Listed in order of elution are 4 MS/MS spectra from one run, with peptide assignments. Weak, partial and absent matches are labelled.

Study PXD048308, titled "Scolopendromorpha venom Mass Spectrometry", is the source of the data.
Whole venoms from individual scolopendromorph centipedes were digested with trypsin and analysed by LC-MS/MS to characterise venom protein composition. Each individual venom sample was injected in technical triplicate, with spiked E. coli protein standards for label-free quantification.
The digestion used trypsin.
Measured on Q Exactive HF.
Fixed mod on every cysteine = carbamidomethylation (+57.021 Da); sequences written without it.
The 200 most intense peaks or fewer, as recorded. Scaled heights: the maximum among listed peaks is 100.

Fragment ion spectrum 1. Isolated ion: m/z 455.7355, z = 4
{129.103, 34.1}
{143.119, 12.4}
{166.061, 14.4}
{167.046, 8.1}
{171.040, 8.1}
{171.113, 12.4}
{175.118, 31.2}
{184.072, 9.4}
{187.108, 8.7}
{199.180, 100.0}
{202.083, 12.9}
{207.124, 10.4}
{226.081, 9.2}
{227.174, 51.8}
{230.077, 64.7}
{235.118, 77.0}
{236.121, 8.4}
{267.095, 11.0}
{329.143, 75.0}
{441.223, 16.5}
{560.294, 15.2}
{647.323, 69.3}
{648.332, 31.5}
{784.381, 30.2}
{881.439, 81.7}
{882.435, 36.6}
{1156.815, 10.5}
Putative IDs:
  NDVVNQGLVPHSHTFR: very likely, 90%
PTMs: none
Formula: C79H122N26O24
Monoisotopic mass: 1818.9125 Da
Precursor mass error: +0.2 ppm
Bonds covered: 7 of 15
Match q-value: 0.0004
Protein match: Venom protein (A0A646QDA2)
Explained peaks: int(GL-CO) at 143.119 | int(GL) at 171.113 | y1 at 175.118 | a2 at 202.083 | int(PH-CO) at 207.124 | b2 at 230.077 | int(PH) at 235.118 | int(PH) 13C at 236.121 | b3 at 329.143 | y7(2+) at 441.223 | y4 at 560.294 | y5 at 647.323 | y5 13C at 648.332 | y6 at 784.381 | y7 at 881.439 | y7 13C at 882.435

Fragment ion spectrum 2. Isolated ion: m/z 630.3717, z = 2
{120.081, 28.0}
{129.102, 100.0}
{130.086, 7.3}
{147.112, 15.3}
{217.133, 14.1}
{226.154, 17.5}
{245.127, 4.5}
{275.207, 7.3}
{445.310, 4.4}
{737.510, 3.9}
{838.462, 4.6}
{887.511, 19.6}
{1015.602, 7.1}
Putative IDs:
  FPKDVLDGLKK: near certain, 99%
PTMs: none
Formula: C59H98N14O16
Monoisotopic mass: 1258.7285 Da
Precursor mass error: +0.3 ppm
Bonds covered: 5 of 10
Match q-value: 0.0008
Explained peaks: immonium F at 120.081 | y1-H2O at 129.102 | y1-NH3 at 130.086 | y1 at 147.112 | a2 at 217.133 | int(PK) at 226.154 | b2 at 245.127 | y2 at 275.207 | y4 at 445.310 | y8 at 887.511 | y9 at 1015.602

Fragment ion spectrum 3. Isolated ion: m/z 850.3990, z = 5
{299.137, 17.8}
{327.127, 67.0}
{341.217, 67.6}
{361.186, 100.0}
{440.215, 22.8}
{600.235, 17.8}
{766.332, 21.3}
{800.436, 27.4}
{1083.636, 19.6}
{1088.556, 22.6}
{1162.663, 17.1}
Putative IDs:
  NFVFEELCVCPDNLICPSNPDVARPTDHEGGRIEYK: toss-up, 60%
Explained peaks: int(PSN) at 299.137 | int(PDN) at 327.127 | int(NLI) at 341.217 | b3 at 361.186 | int(PDNL) at 440.215 | b6 at 766.332 | y9 at 1088.556

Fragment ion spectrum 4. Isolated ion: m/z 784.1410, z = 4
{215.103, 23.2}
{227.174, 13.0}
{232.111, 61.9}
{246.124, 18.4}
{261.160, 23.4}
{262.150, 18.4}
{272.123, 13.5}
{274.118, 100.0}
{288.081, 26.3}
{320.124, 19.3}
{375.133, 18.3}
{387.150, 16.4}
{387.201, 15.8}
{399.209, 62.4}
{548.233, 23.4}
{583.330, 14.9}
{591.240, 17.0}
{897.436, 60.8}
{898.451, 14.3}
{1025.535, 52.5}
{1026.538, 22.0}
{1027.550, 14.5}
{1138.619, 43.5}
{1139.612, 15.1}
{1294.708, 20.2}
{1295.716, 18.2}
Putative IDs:
  VDGDFLLSWICVDFGDGVIKENAAIHSR: very likely, 90%
PTMs: only the fixed ones
Formula: C140H213N37O43S
Monoisotopic mass: 3132.5339 Da
Precursor mass error: +0.3 ppm
Bonds covered: 9 of 27
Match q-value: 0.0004
Protein match: Venom protein (A0A646QF75)
Explained peaks: b2 at 215.103 | int(LL) at 227.174 | int(SW-CO) at 246.124 | int(FL) at 261.160 | y2 at 262.150 | b3 at 272.123 | int(SW) at 274.118 | int(DGD) at 288.081 | int(GDF) at 320.124 | int(CVD) at 375.133 | b4 at 387.150 | int(LSW) at 387.201 | y3 at 399.209 | y5 at 583.330 | y9 at 1025.535 | y9 13C at 1026.538 | y9 13C2 at 1027.550 | y10 at 1138.619 | y12 at 1294.708 | y12 13C at 1295.716